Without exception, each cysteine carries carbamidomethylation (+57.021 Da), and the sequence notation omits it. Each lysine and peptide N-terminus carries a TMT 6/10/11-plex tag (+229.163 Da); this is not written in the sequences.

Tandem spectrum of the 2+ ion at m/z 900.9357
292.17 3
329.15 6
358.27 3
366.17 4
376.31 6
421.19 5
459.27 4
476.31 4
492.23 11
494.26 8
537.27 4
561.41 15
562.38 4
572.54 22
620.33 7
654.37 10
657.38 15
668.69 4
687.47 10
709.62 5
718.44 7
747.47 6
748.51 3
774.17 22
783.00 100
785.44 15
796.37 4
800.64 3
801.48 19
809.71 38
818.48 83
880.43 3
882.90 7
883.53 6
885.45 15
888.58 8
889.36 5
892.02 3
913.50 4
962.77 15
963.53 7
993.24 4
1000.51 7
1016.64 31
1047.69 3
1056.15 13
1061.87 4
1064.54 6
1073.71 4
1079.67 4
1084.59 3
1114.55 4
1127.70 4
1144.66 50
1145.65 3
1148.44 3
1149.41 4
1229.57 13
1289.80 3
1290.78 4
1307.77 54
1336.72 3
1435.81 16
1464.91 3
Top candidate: QTIDNSQGAYQEAF - very high, 99%
Mods: only the fixed ones
Monoisotopic mass: 1799.8529 Da
Share of listed intensity explained: 41%
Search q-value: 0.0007
From protein: 14-3-3 protein theta (YWHAQ, P27348)
Organism: Homo sapiens
Specificity: one end was not made by the enzyme
Stretches of unproven order: E12-F14
Annotation: 1307.77 is b10, 1144.66 is b9, 1016.64 is b7, 572.54 is b3, 801.48 is b5, 1435.81 is b11, 785.44 is y7, 657.38 is y5, 1229.57 is y11, 687.47 is b4, 494.26 is y4, 888.58 is b6, 1000.51 is y9, 913.50 is y8, 1127.70 is b9-NH3, 1073.71 is b8, 1114.55 is y10, 476.31 is y4-H2O, 459.27 is b2, 1290.78 is b10-NH3, 366.17 is y3, 892.02 is parent-H2O++, 1145.65 is b9 isotope, 358.27 is b1, 1289.80 is b10-H2O

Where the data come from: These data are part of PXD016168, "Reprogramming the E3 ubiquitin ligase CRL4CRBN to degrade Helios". Species sampled: Homo sapiens. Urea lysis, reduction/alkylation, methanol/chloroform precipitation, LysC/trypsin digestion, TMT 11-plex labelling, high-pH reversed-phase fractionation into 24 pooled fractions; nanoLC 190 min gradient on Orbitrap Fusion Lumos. Recorded for this sample: run type: fraction series; strain: Jurkat; material: cells; health: T-cell acute lymphoblastic leukemia cell line; time: 4 hours; tmt channels: vehicle (DMSO) x3, ALV1 1 µM, ALV2 1 µM; fraction: 16. Digest: trypsin. Which instrument and fragmentation? Orbitrap Fusion Lumos and CID. Fragment masses are of low resolution, good to about 0.5 m/z.